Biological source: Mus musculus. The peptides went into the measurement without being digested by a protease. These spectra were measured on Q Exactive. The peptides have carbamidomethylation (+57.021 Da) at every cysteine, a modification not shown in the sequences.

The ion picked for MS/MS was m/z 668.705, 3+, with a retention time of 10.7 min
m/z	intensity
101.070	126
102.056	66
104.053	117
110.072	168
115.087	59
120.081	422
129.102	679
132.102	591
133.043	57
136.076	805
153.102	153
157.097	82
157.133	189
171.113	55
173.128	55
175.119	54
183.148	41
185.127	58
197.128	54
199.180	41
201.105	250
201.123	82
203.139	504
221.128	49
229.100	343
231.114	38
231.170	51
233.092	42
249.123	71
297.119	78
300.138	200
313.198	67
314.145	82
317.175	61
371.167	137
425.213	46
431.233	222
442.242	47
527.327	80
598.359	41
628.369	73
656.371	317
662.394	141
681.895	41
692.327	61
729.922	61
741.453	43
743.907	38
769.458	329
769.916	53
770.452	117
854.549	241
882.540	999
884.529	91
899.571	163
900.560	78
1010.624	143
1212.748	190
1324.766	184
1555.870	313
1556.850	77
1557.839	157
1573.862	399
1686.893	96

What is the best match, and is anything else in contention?
GVRLTELLKQGQYSPMAI
Probability correct: 0.99
Next best: -

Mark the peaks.
132.102,y1
203.139,y2
431.233,y4
157.097,b2
313.198,b3
527.327,b5
656.371,b6
769.458,b7
882.540,b8
1010.624,b9
598.359,b11 2+
662.394,b12 2+
1573.862,b14
185.127,y2-H2O
1555.870,b14-H2O
1556.850,b14-NH3
129.102,a2
854.549,a8
201.105,int. PM-CO
229.100,int. PM
300.138,int. PMA
314.145,int. QGQ
442.242,int. KQGQ
101.070,immonium Q
102.056,immonium E
104.053,immonium M
136.076,immonium Y

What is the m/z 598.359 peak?
Ion b11 2+ is the peak at m/z 598.359: the first 11 residues (GVRLTELLKQG), charge 2+.

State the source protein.
ATP synthase F(1) complex subunit alpha, mitochondrial (Atp5f1a, Q03265), residues 464 to 481.

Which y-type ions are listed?
y1, y2 and y4.

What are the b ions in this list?
b2, b3, b5, b6, b7, b8, b9, b11, b12 and b14.